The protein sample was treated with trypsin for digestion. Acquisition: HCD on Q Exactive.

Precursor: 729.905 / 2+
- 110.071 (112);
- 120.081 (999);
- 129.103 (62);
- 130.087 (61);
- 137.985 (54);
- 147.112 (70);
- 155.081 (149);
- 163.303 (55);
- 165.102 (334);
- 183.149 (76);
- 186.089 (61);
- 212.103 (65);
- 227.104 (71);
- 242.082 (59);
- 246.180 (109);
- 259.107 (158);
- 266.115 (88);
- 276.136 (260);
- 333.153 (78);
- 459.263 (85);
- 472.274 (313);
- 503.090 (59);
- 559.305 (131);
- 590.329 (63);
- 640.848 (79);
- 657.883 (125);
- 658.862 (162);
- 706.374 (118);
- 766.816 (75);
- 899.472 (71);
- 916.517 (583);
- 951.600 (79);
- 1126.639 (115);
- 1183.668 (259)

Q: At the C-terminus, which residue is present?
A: K, that is, lysine.

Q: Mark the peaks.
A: 147.112: y1, 246.180: y2, 472.274: y4, 559.305: y5, 706.374: y6, 916.517: y8, 1126.639: y10, 1183.668: y11, 276.136: b2, 333.153: b3, 129.103: y1-H2O, 130.087: y1-NH3, 899.472: y8-NH3, 259.107: b2-NH3, 155.081: internal GP, 227.104: internal PE, 120.081: Imm-F

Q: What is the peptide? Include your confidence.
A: {"FQGPLPLFSPEVK": "99%"}

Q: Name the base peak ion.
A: m/z: 120.081 | Ion: Imm-F | Description: the immonium ion of phenylalanine